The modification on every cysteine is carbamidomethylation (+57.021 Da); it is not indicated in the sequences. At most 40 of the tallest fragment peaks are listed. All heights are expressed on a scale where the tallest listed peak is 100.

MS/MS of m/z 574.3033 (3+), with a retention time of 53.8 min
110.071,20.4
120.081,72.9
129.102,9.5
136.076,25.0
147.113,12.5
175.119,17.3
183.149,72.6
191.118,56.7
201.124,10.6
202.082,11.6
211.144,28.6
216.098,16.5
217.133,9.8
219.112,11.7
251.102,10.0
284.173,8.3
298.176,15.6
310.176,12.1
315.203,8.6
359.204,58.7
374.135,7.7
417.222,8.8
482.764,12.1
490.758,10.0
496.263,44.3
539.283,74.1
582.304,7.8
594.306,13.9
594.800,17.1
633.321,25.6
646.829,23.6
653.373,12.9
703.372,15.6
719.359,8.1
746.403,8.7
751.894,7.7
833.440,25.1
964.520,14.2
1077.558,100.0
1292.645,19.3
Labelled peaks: y1 (175.119), y3 (359.204), y4 (496.263), y5 (633.321), y6 (746.403), y7 (833.440), y7²⁺ (417.222), y8²⁺ (490.758), y9 (1077.558), y9²⁺ (539.283), y11 (1292.645), y11²⁺ (646.829), y12²⁺ (703.372), y13²⁺ (751.894), b2 (219.112), y10-H2O²⁺ (594.306), y10-NH3²⁺ (594.800), a2 (191.118), internal PL-CO (183.149), internal LS (201.124), internal PL (211.144), internal SQ (216.098), internal PLS (298.176), internal PFSLH (582.304), internal PFSLHH (719.359), H immonium (110.071), F immonium (120.081)
Peptide call: AFPLSQPFSLHHPSR
Match confidence: 0.99
Mods: none
Chemical formula: C80H117N23O20
Error: +2.1 ppm
Source protein: Cell cycle and apoptosis regulator protein 2 (CCAR2, Q8N163)
Position in protein: 266-280
Neutral mass: 1719.888 Da
Order not fixed by the main ion series: A1-F2, S5-Q6, P13-S14

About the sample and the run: Organism: Homo sapiens. Spectra were acquired by HCD fragmentation.